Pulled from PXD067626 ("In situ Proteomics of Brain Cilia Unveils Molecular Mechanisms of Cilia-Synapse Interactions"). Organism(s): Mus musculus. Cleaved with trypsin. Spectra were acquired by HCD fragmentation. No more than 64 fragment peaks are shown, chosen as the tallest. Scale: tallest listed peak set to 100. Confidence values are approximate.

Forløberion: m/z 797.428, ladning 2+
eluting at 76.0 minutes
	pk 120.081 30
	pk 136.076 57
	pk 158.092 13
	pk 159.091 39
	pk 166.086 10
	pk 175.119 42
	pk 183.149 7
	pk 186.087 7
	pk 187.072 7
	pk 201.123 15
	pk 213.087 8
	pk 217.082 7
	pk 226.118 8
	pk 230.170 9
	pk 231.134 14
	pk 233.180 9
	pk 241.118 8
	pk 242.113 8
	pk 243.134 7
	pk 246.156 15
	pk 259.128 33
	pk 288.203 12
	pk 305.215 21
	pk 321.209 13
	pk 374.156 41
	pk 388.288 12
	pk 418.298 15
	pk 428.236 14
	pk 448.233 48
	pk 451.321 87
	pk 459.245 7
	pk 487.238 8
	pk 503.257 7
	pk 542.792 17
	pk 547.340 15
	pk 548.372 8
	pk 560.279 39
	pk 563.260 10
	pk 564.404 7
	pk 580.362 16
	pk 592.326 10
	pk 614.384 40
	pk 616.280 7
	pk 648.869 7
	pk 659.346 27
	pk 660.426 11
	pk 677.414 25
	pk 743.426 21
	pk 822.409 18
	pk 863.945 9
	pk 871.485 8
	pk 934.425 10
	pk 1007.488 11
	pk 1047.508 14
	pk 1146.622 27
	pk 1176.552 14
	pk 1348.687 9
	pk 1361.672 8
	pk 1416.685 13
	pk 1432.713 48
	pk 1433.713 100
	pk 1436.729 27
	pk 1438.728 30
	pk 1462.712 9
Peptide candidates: {"[+304.2071]-LELLEEDMAAR": "99%"}
Intensity explained: 21% | Cleavages seen: 7 of 10 | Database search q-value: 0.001 | Protein match: Neurobeachin like 1 (Nbeal1, E9PYP2) | Residues: 1858-1868 | Taxon: Mus musculus
Fragment ions: y1-NH3 at 158.09, y1 at 175.12, y2 at 246.16, intact tag at 305.22, b1 at 418.30, y4 at 448.23, b2 at 547.34, y5 at 563.26, b3 at 660.43, y8 at 934.43, y9 at 1047.51, b7 at 1146.62, y10 at 1176.55, b9 at 1348.69